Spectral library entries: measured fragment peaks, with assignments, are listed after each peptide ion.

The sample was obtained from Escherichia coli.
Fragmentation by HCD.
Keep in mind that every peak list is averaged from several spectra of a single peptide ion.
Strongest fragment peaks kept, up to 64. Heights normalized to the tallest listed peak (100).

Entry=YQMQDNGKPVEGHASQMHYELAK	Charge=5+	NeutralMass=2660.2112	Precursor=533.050
         m/z         Int.          Ion
--------------------------------------
     650.318          100
     864.412           86
     951.445           81
     292.129           58           b2
     434.705           36
     749.385           36
     730.341           36
     848.908           30      y15(2+)
     623.339           30           y5
     218.150           29           y2
     434.203           29
     483.231           28
     201.123           28       y2-NH3
     186.124           27
     275.102           26       b2-NH3
     729.338           23
     582.270           23
     301.780           21
     867.400           21
     197.128           21
     221.084           20
    1106.529           19           y9
     331.233           19           y3
     239.094           19
     243.079           18
     235.118           18
     760.399           18           y6
     225.042           16
     283.140           16
     319.111           16
     482.730           14
     460.276           14           y4
     405.191           14
     433.702           13
     195.087           13
     371.138           13
    1177.563           13          y10
     581.268           13      b10(2+)
     404.188           12
     258.076           12
     244.092           11
     509.198           11
     891.438           10           y7
     215.085           10
     750.846           10      y13(2+)
     773.415           10
     380.156            9
     326.171            9     int(PVE)
     202.086            9
     398.166            9
     520.251            9   int(PVEGH)
     200.139            8       y2-H2O
     740.339            8
     686.326            7      y12(2+)
     258.143            7
     589.286            7      y10(2+)
     961.425            7
     241.081            7
     184.108            7
     937.420            7
     516.259            6
     293.112            6
     209.103            6
     683.795            6
Estimated confidence: secure, 99%

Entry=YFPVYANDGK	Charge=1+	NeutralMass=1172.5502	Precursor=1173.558
         m/z         Int.          Ion
--------------------------------------
     863.426          100           y8
     504.241           66           y5
     197.128           65      int(PV)
     667.304           63           y6
     169.133           50   int(PV-CO)
     433.203           48           y4
     360.192           43     int(PVY)
     311.138           42           b2
     204.134           32           y2
     660.298           27  int(PVYAND)
     431.227           26    int(PVYA)
     136.076           24        Imm-Y
     283.144           23           a2
      97.365           22
     408.193           21           b3
     319.161           18           y3
     846.395           17       y8-NH3
     507.259           15           b4
     464.177           13    int(YAND)
     741.359           11           b6
     214.155           10
     545.267            6   int(PVYAN)
      97.371            6
     403.232            6
     670.309            6
     398.169            6
    1187.514            6
     129.103            5       y1-H2O
     504.174            5
     235.107            5      int(YA)
     479.262            5           a4
     650.276            5       y6-NH3
     642.326            5
     487.214            4       y5-NH3
    1010.489            4           y9
     523.251            4
      84.081            4    Imm-K-NH3
     416.175            4
     457.101            4
     556.045            4
     344.196            4     int(FPV)
    1093.419            4
     649.290            4       y6-H2O
     824.856            3
      95.936            3
     349.150            3     int(YAN)
     565.696            3
     126.909            3
    1155.527            3
     130.718            3
     332.198            3
     196.816            3
     301.061            3
     110.887            3
      86.097            3
     104.350            3
     126.301            3
Estimated confidence: secure, 99%

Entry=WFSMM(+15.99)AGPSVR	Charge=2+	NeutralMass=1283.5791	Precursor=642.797
         m/z         Int.          Ion
--------------------------------------
     541.316          100
     185.165           72
    1086.649           65
     543.829           62
     213.160           62
     284.124           48
     735.422           46
     342.202           45
     951.438           39           y9
     383.193           32
     887.436           31     y9-CH4SO
     306.160           31           a2
     543.326           29
    1085.646           26
     159.092           25        Imm-W
     734.921           24
     289.134           24
     136.076           22
     515.294           19           y5
     355.198           18
     492.790           17
     989.595           16
     175.119           15           y1
     586.331           15           y6
     129.102           13
     130.086           13
     229.118           12
     215.139           12
     733.365           11           y7
     147.113           11
     602.283           11
     984.574           11
     155.082           10
     234.128           10
     864.409            9           y8
     197.128            9
     988.595            9
     110.072            8
     822.436            8
     334.155            8           b2
     495.302            8
    1034.504            8    y10-CH4SO
     669.367            8     y7-CH4SO
     130.066            7
    1098.509            7          y10
     286.135            7
     120.081            6        Imm-F
     421.187            6           b3
    1081.624            6
     261.139            6
     175.091            6
     490.952            5
     723.367            5
     707.428            5
     317.129            5
     480.245            5
     132.081            4
     102.055            4
     490.617            4
     243.134            4
     203.085            4
     260.197            4
     201.124            4
     706.422            4
Estimated confidence: probable, 95%

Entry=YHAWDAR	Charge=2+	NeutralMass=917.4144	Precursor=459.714
         m/z         Int.          Ion
--------------------------------------
     246.156          100           y2
     301.129           61           b2
     618.299           60           y5
     110.072           60        Imm-H
     378.182           28       y6(2+)
     284.103           26
     166.061           25
     273.134           23           a2
     175.119           20           y1
      86.097           20
     136.076           18        Imm-Y
     547.262           17           y4
     209.103           15      int(HA)
      70.066           14
     228.113           13
     372.166           12           b3
      72.081           11
     510.209            9    int(HAWD)
     330.192            9
     120.081            8
      89.060            7
      84.081            7
     181.108            7   int(HA-CO)
     129.102            7
     158.092            6       y1-NH3
     229.129            5       y2-NH3
     223.155            5
     133.086            5
     251.150            4
     239.095            4
     361.182            4           y3
     271.140            4
     167.055            4
     138.066            4
     225.043            4
     425.261            4
     147.113            3
     112.087            3    Imm-R-NH3
     251.121            3
     442.196            3
     344.156            3       y3-NH3
     299.061            3
     755.358            3           y6
     104.053            3
     130.086            3
     541.273            3
      84.045            3
     103.039            3
     152.057            2
     258.124            2      int(AW)
     354.156            2       b3-H2O
     102.055            2
     115.087            2
     638.235            2
      68.698            2
     114.066            2
     161.044            2
     673.272            2           b5
     116.071            2
     538.346            2
     601.273            2       y5-NH3
     406.178            2
     112.051            2
     136.062            2
Estimated confidence: secure, 99%